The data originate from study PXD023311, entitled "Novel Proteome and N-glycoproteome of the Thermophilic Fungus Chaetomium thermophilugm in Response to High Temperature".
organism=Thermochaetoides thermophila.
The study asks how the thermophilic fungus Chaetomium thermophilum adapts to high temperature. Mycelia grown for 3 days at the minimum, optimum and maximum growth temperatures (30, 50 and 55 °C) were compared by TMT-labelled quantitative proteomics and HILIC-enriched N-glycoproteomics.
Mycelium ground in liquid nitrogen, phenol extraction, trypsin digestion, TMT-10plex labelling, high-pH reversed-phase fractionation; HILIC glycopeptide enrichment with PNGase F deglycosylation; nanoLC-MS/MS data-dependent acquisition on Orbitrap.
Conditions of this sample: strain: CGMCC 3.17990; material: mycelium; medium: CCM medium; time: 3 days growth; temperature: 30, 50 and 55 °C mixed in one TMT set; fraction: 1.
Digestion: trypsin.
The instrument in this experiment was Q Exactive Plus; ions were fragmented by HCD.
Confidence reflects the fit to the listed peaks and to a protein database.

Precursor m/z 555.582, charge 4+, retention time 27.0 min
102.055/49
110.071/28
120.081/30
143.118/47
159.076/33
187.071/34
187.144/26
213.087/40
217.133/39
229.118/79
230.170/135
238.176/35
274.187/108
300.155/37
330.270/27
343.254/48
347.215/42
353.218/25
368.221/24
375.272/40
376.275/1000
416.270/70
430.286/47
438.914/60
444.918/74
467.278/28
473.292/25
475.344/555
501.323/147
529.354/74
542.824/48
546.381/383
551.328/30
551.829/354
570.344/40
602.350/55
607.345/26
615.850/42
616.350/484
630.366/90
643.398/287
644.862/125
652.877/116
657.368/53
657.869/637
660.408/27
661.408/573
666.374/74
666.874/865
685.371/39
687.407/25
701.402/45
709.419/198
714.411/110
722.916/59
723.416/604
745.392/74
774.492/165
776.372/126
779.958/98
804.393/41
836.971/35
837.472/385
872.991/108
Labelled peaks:
- 376.275: y1
- 475.344: y2
- 238.176: y2^2+
- 546.381: y3
- 661.408: y4
- 774.492: y5
- 343.254: b1
- 430.286: b2
- 501.323: b3
- 630.366: b4
- 745.392: b5
- 551.829: b6^2+
- 616.350: b7^2+
- 666.874: b8^2+
- 723.416: b9^2+
- 779.958: b10^2+
- 837.472: b11^2+
- 872.991: b12^2+
- 529.354: y3-NH3
- 643.398: y4-H2O
- 542.824: b6-H2O^2+
- 607.345: b7-H2O^2+
- 657.869: b8-H2O^2+
- 714.411: b9-H2O^2+
- 551.328: p-NH3^4+
- 159.076: SA internal
- 187.071: DA internal
- 229.118: LD internal
- 300.155: LDA internal
- 473.292: DK[TMT6plex] internal
- 102.055: immonium E
- 230.170: cleaved tag
Call: [TMT6plex]-ISAEDK[TMT6plex]ETILDAVK[TMT6plex] (99%)
Molecular formula: C90[13C]12H174N19[15N]3O31 | Monoisotopic mass: 2218.3029 Da | Matched intensity: 81% | Bonds covered: 13 of 13 | Protein match: Endoplasmic reticulum chaperone BiP (CTHT_0044200, G0S916) | Residues: 596-609 | Taxon: Chaetomium thermophilum | Neutral mass: 2218.299 Da